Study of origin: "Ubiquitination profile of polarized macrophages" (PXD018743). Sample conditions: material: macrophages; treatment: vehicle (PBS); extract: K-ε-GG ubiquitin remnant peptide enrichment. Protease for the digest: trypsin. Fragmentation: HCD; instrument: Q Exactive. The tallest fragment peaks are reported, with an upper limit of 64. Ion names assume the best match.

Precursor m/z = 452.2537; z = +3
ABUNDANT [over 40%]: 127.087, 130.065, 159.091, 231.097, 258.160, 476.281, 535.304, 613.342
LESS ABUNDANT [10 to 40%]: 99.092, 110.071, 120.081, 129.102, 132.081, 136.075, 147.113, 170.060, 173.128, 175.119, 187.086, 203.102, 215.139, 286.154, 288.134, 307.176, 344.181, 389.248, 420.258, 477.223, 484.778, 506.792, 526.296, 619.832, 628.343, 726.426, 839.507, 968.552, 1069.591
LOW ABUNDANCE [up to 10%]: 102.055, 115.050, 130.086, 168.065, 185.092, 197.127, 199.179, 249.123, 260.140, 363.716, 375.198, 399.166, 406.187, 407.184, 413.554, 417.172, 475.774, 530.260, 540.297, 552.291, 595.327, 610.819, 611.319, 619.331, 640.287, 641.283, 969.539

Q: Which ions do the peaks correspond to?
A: 102.055: immonium E, 110.071: immonium H, 129.102: y1-H2O, 130.086: y1-NH3, 147.113: y1, 159.091: immonium W, 203.102: internal TE-CO, 231.097: internal TE, 258.160: a2, 260.140: internal WT-CO, 286.154: b2, 288.134: internal WT, 307.176: y4²⁺, 344.181: internal TEL, 363.716: y5²⁺, 389.248: y2, 420.258: y6²⁺, 475.774: y7-H2O²⁺, 476.281: y3, 484.778: y7²⁺, 526.296: y8-H2O²⁺, 530.260: internal WTEL, 535.304: y8²⁺, 595.327: y4-H2O, 611.319: b5-H2O, 613.342: y4, 619.331: y9-H2O²⁺, 619.832: y9-NH3²⁺, 628.343: y9²⁺, 726.426: y5, 839.507: y6, 968.552: y7, 1069.591: y8

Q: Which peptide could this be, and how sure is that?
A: VWTELIHSK(+114.04)K
ID confidence: confident, 99%

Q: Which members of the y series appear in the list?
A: y1, y2, y3, y4, y5, y6, y7, y8 and y9.

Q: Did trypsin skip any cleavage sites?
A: Zero missed sites.

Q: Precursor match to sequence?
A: theoretical_mz=452.2541; error=-0.9 ppm.